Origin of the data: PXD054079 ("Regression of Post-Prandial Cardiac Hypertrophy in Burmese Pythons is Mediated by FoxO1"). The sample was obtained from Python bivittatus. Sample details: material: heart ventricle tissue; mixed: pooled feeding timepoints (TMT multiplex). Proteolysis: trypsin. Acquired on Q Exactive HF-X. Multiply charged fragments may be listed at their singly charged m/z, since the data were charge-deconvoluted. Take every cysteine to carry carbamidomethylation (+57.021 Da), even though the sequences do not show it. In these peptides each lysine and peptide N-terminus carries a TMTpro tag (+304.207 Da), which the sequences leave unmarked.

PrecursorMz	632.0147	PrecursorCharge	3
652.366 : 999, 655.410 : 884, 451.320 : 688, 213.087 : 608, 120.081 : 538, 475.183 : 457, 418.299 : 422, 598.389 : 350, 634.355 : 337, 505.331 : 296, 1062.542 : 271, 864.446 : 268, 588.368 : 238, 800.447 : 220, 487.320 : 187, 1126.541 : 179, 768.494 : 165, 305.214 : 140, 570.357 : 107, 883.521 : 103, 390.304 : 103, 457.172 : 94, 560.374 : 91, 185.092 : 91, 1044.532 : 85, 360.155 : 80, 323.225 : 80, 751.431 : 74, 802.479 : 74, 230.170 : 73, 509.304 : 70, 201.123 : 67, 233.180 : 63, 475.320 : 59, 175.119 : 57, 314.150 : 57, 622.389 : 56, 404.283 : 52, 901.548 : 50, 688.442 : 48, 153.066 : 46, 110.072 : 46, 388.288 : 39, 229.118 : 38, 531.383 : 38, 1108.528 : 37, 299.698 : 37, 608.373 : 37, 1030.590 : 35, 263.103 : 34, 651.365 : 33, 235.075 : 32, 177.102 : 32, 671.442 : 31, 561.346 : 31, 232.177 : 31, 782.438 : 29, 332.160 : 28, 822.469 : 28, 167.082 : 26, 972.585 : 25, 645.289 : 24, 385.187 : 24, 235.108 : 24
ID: ISM(+15.99)PDFDLGFK
Estimated confidence: high
Next best: -
Modifications: oxidation on M3 | Chemical formula: C75[13C]14H138N14[15N]4O24S | Precursor error: +1.0 ppm | Bond coverage: 9 of 10 | Protein's organism: Python bivittatus | Residues the ladder does not order: P4-D5
Explained peaks:
652.366  b3
655.410  y3
451.320  y1
213.087  int. PD
120.081  imm. F
475.183  int. PDFD
418.299  b1
598.389  y2
634.355  b3-18
505.331  b2
1062.542  b7-64
864.446  b5
588.368  b3-64
800.447  b5-64
487.320  b2-18
1126.541  b7
768.494  y4
305.214  cleaved tag
883.521  y5
390.304  a1
185.092  int. PD-28
360.155  int. PDF
201.123  int. DL-28
229.118  int. DL
1108.528  b7-18
299.698  y2^2
1030.590  y6
263.103  int. DF
235.075  int. SM(+15.99)
645.289  int. PDFDLG
235.108  int. DF-28